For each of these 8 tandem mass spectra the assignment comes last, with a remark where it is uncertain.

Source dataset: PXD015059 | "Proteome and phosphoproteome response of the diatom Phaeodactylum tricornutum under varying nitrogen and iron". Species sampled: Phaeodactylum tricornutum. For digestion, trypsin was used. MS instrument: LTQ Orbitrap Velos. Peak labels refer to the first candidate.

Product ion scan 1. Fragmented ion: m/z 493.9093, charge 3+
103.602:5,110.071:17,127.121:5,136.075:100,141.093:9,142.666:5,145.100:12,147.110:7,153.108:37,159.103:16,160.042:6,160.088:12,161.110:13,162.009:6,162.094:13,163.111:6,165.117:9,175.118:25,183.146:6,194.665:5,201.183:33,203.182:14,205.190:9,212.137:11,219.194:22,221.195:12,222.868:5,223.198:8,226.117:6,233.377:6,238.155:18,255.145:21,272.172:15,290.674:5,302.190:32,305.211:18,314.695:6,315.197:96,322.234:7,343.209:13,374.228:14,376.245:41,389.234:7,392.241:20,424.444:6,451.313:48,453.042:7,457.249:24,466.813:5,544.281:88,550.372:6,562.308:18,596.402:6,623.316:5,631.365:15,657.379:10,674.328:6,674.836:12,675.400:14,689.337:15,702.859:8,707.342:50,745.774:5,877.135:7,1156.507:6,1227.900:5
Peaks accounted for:
136.075: immonium Y
175.118: y1
255.145: y2-NH3
272.172: y2
305.211: cleaved tag
343.209: y3
392.241: b1
457.249: y4
544.281: y5
562.308: b3-H3PO4
675.400: b4-H3PO4
689.337: y6-H2O
707.342: y6
Candidate: (itraq8)-STS(ph)LYSNAPR, 65%; else (itraq8)-ST(ph)SLYSNAPR, 30%
The doubt is over which residue is modified.
Protein: Homoserine dehydrogenase (PTTT1_LOCUS54765, A0A8J9TFZ9)
Species: Phaeodactylum tricornutum

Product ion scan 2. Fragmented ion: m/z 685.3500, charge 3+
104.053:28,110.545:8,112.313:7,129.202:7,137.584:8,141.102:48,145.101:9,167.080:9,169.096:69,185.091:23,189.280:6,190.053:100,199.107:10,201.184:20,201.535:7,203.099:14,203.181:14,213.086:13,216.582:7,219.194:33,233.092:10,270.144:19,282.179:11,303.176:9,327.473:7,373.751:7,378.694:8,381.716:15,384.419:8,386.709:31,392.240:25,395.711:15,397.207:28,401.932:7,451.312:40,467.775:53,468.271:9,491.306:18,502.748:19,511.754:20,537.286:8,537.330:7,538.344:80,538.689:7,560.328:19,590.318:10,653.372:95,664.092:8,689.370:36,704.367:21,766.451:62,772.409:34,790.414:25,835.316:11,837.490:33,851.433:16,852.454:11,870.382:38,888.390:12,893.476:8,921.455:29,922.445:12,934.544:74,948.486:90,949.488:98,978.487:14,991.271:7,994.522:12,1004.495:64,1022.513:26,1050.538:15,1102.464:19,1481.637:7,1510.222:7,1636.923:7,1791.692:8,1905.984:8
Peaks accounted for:
104.053: immonium M
270.144: internal-TPA
282.179: internal-PAL
392.240: b1
451.312: y1
467.775: y6^2
491.306: b2
538.344: y2
560.328: b3-H3PO4
653.372: y3
689.370: b4-H3PO4
766.451: y4
790.414: b5-H3PO4
837.490: y5
870.382: b5-H2O
888.390: b5
921.455: b6-H3PO4
934.544: y6
1022.513: b7-H3PO4
1102.464: b7-H2O
Candidate: (itraq8)-SVS(ph)ETMTPALDSK(itraq8), 99%
Mods: an iTRAQ 8-plex tag on the N-terminus, phosphorylation on S3 and an iTRAQ 8-plex tag on K13
Protein: DUF6824 domain-containing protein (PTTT1_LOCUS32229, A0A8J9S9T7)
Species: Phaeodactylum tricornutum
Residues whose order the peaks leave open: S3-T5, M6-T7

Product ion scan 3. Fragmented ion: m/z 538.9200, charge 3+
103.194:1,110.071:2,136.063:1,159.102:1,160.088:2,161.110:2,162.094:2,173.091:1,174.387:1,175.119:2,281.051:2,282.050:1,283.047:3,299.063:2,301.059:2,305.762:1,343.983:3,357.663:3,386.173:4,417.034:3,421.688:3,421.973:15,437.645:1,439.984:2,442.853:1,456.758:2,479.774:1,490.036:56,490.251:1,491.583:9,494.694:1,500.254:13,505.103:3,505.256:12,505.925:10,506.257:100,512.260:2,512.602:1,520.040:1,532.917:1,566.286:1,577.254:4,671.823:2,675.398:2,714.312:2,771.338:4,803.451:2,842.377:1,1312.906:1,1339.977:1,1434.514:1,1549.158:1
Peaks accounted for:
110.071: immonium H
175.119: y1
357.663: y6^2
386.173: y7^2
421.688: y8^2
506.257: p-H3PO4^3
532.917: p-H2O^3
577.254: y5
671.823: b11-H3PO4^2
675.398: b4-H3PO4
714.312: y6
771.338: y7
803.451: b6-H3PO4
842.377: y8
Candidate: (itraq8)-S(ph)TSLAGHDGTER, 40%; else (itraq8)-STS(ph)LAGHDGTER, 30%; else (itraq8)-ST(ph)SLAGHDGTER, 20%
The doubt is over which residue is modified.
Protein: UBA domain-containing protein (PHATRDRAFT_45629, B7FYB9)
Species: Phaeodactylum tricornutum

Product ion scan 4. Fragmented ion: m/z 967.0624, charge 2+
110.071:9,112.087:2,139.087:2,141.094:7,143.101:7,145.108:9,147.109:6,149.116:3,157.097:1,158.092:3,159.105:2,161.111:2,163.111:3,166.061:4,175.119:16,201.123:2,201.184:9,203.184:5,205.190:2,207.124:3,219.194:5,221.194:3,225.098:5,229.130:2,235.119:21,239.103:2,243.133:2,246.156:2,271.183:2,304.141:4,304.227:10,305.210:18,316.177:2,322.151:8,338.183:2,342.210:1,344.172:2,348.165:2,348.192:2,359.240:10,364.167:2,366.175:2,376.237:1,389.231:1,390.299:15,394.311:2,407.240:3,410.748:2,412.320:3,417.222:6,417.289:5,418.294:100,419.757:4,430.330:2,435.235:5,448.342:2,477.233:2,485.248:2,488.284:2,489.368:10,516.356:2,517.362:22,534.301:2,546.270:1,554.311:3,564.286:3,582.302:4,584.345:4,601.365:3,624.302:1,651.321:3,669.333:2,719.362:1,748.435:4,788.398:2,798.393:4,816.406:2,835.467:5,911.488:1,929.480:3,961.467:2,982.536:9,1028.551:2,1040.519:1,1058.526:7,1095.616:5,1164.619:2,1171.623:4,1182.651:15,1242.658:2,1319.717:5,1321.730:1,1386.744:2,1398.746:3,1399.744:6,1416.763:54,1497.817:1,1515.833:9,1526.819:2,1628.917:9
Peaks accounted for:
110.071: immonium H
112.087: immonium R-NH3
158.092: y1-NH3
175.119: y1
201.123: internal-SI
207.124: internal-PH-CO
225.098: internal-HS
229.130: y2-NH3
235.119: internal-PH
243.133: internal-LE
246.156: y2
304.141: internal-PHS-H2O
305.210: cleaved tag
322.151: internal-PHS
338.183: internal-HSI
342.210: y3-NH3
348.192: internal-SIF
359.240: y3
390.299: a1
418.294: b1
435.235: internal-PHSI
477.233: internal-SFLE
485.248: internal-HSIF
488.284: y4
489.368: a2
517.362: b2
582.302: internal-PHSIF
584.345: y5-NH3
601.365: y5
669.333: internal-PHSIFS
748.435: y6
835.467: y7
982.536: y8
1095.616: y9
1182.651: y10
1319.717: y11
1398.746: y12-H2O
1399.744: y12-NH3
1416.763: y12
1497.817: y13-H2O
1515.833: y13
Candidate: (itraq8)-LVPHSIFSFLEIAR, 99%
Mods: an iTRAQ 8-plex tag on the N-terminus
Protein: PPIase cyclophilin-type domain-containing protein (PTTT1_LOCUS42524, A0A8J9SEL2)
Species: Phaeodactylum tricornutum
Residues whose order the peaks leave open: none

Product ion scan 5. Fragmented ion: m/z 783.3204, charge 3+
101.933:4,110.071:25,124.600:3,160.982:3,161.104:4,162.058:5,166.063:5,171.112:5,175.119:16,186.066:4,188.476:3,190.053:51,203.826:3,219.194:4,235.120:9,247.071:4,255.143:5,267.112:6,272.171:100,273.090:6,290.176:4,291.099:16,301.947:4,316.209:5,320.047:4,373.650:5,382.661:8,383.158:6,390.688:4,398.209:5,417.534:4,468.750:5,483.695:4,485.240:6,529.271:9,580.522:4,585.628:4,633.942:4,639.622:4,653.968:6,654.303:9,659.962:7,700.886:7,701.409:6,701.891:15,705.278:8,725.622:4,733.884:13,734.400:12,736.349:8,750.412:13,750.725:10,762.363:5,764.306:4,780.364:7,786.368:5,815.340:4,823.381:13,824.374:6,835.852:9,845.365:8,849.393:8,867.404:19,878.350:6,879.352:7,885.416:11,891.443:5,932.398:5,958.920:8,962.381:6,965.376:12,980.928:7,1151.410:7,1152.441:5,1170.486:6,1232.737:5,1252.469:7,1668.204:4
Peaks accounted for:
110.071: immonium H
162.058: a1
175.119: y1
190.053: b1
235.120: internal-PH
255.143: y2-NH3
272.171: y2
273.090: b2-H2O
291.099: b2
373.650: y6-H2O^2
382.661: y6^2
390.688: y8-H3PO4^2
529.271: y5-H3PO4
705.278: internal-PPHEED
764.306: y6
780.364: y8-H3PO4
867.404: y9-H3PO4
878.350: y8
965.376: y9
1252.469: b11-H2O
Candidate: (ac)-M(ox)TPPHEEDSSTLSGGHSTS(ph)PR, 75%; else (ac)-M(ox)TPPHEEDSSTLSGGHS(ph)TSPR, 10%; else none of these, 15%
The doubt is over which residue is modified.
Protein: Uncharacterized protein (PTTT1_LOCUS29145, A0A8J9X824)
Species: Phaeodactylum tricornutum

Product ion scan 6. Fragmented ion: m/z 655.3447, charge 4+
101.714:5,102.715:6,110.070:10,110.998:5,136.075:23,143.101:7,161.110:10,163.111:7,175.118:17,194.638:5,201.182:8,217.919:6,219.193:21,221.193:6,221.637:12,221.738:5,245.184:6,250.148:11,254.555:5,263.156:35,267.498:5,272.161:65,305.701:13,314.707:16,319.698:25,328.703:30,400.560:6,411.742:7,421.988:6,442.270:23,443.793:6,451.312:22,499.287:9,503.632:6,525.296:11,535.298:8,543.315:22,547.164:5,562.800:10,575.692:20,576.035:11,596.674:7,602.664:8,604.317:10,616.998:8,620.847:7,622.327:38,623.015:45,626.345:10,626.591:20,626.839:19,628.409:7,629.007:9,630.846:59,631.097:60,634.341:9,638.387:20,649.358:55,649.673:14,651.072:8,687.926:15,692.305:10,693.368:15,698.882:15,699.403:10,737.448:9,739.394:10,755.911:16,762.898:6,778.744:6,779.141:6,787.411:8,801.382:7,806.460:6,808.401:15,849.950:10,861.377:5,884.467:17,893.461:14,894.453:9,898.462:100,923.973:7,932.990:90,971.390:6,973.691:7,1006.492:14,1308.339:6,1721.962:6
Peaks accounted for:
110.070: immonium H
175.118: y1
221.637: b1^2
263.156: b2-H2O^2
272.161: b2^2
319.698: b3-H2O^2
328.703: b3^2
411.742: b5-H3PO4^2
442.270: b1
535.298: y5
543.315: b2
562.800: b8-H3PO4^2
604.317: b11^3
620.847: y9^2
622.327: y6
628.409: a3
630.846: p-H3PO4^4
631.097: p-H3PO4^4 M+1
638.387: b3-H2O
649.358: y10^2
693.368: y7
698.882: y11^2
755.911: y12^2
849.950: y14^2
884.467: y15-H3PO4^2
932.990: y16-H3PO4^2
Candidate: (itraq8)-HTLPS(ph)STNVGK(itraq8)DASAAFAR, 90%
Mods: an iTRAQ 8-plex tag on the N-terminus, phosphorylation on S5 and an iTRAQ 8-plex tag on K11
Protein: Transcription factor CBF/NF-Y/archaeal histone domain-containing protein (PTTT1_LOCUS26259, A0A8J9T742)
Species: Phaeodactylum tricornutum
Residues whose order the peaks leave open: P4-S5, S6-T7, A15-A18

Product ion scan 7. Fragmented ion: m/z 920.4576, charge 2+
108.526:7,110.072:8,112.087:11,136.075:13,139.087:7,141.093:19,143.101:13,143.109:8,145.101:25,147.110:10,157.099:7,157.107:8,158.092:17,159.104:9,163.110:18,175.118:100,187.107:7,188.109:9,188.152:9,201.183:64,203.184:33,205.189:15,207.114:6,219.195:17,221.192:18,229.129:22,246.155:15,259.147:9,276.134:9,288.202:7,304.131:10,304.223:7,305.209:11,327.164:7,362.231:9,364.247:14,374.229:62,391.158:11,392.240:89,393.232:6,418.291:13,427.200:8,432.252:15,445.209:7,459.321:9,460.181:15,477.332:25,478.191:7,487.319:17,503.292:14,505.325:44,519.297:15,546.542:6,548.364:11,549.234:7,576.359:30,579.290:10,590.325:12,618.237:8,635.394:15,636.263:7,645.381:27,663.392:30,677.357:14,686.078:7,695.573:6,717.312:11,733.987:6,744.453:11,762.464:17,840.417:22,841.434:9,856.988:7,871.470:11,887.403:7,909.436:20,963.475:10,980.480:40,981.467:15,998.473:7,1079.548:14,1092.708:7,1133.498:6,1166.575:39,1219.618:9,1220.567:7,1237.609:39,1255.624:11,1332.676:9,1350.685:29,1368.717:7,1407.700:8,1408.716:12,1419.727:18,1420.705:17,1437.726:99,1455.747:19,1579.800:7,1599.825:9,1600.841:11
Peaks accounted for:
112.087: immonium R-NH3
136.075: immonium Y
157.107: y1-H2O
158.092: y1-NH3
175.118: y1
187.107: internal-SV
229.129: y2-NH3
246.155: y2
305.209: cleaved tag
364.247: a1
392.240: b1
432.252: y4
477.332: a2
487.319: b2-H2O
503.292: y5
505.325: b2
548.364: a3
576.359: b3
590.325: y6
645.381: b4-H2O
663.392: b4
677.357: y7
744.453: b5-H2O
762.464: b5
840.417: y8
871.470: p-H3PO4^2
909.436: y9-H3PO4
980.480: y10-H3PO4
1079.548: y11-H3PO4
1166.575: y12-H3PO4
1237.609: y13-H3PO4
1350.685: y14-H3PO4
Candidate: (itraq8)-SLASVAS(ph)YSSASVAR, 99%
Mods: an iTRAQ 8-plex tag on the N-terminus and phosphorylation on S7
Protein: malate dehydrogenase (PTTT1_LOCUS33337, A0A8J9S8V5)
Species: Phaeodactylum tricornutum
Residues whose order the peaks leave open: A6-S7, S12-V13

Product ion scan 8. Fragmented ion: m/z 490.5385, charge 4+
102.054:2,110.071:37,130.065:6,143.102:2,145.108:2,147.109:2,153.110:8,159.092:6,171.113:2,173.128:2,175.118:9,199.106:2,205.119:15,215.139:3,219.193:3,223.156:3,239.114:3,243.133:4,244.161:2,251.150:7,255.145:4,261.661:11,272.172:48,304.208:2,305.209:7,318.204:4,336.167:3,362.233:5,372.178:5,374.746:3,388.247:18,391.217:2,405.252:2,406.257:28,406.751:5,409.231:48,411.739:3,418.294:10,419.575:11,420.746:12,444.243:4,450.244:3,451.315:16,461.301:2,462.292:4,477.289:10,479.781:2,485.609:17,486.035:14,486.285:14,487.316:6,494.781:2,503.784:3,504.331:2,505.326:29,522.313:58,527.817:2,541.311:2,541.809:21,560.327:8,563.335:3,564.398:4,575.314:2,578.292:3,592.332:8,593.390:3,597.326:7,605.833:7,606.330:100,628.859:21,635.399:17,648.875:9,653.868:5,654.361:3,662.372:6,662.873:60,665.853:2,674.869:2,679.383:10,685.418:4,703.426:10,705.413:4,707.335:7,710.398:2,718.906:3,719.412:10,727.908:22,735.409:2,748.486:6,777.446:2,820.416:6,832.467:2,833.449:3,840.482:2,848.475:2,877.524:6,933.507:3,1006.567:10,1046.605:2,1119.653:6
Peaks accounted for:
102.054: immonium E
110.071: immonium H
171.113: internal-PT-CO
175.118: y1
199.106: internal-PT
205.119: y3^2
215.139: internal-LE-CO
223.156: internal-HL-CO
239.114: internal-TH
243.133: internal-LE
251.150: internal-HL
255.145: y2-NH3
261.661: y4^2
272.172: y2
318.204: y5^2
336.167: internal-PTH
372.178: internal-LEE
374.746: y6^2
391.217: y3-H2O
406.257: b1
409.231: y3
411.739: b5-H2O^2
419.575: y10^3
420.746: b5^2
477.289: b6^2
485.609: y12^3
486.035: p-H2O^4
486.285: p-NH3^4
487.316: b2-H2O
494.781: y8-H2O^2
503.784: y8^2
505.326: b2
522.313: y4
541.809: b7^2
560.327: y9^2
563.335: b12^3
578.292: internal-PTHLE
597.326: b8-H2O^2
606.330: b8^2
628.859: y10^2
635.399: y5
653.868: b9-H2O^2
662.873: b9^2
679.383: y11^2
685.418: b4-H2O
703.426: b4
707.335: internal-PTHLEE
718.906: y12-H2O^2
719.412: b10^2
727.908: y12^2
748.486: y6
777.446: y13^2
840.482: b5
877.524: y7
1006.567: y8
1119.653: y9
Candidate: (itraq8)-TVPTHLEELILHPR, 99%
Mods: an iTRAQ 8-plex tag on the N-terminus
Protein: HTH myb-type domain-containing protein (PHATRDRAFT_45029, B7FVC4)
Species: Phaeodactylum tricornutum
Residues whose order the peaks leave open: none